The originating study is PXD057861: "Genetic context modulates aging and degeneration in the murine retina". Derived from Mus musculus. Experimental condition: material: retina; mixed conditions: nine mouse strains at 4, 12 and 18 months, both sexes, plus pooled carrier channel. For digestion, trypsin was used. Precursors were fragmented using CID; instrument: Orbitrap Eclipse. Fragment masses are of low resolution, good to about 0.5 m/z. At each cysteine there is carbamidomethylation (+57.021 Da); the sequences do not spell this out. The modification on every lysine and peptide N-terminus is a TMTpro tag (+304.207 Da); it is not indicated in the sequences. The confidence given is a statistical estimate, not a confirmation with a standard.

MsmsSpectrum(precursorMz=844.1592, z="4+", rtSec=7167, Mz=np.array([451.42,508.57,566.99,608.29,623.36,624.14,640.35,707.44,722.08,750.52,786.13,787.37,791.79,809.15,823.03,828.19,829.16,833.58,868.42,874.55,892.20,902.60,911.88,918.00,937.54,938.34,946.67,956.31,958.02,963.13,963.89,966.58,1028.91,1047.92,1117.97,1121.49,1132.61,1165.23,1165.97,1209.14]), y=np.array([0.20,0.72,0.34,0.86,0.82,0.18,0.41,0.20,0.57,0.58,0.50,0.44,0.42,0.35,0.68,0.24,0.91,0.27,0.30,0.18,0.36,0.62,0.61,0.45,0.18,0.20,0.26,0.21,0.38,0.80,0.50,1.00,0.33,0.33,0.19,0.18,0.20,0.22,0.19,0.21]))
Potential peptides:
- FGVPQIGEFYGATECNCSIANMDGK	0.99
Formula: C134[13C]14H227N33[15N]4O46S3 | Cleavages seen: 14 of 24 | Source protein: Long-chain fatty acid transport protein 1 (Slc27a1, Q60714) | Protein positions: 378-402 | Protein's organism: Mus musculus | Residues the ladder does not order: F1-V3, P4-Q5, G7-E8, T13-C15, N16-C17, S18-A20, N21-M22
Ion assignments: 451.42 (y1 +K) | 508.57 (y2 +G) | 623.36 (y3 +D) | 868.42 (y5 +NM) | 707.44 (y10^2) | 902.60 (y13^2 +TEC) | 938.34 (y14^2 +A) | 966.58 (y15^2 +G) | 1047.92 (y16^2 +Y) | 608.29 (b3 +FGV) | 833.58 (b5 +PQ) | 946.67 (b6 +I) | 1132.61 (b8 +GE) | 786.13 (b12^2) | 1117.97 (b17^2) | 892.20 (b14-18^2) | 1209.14 (b19-18^2) | 1121.49 (y17^2 or y8-18)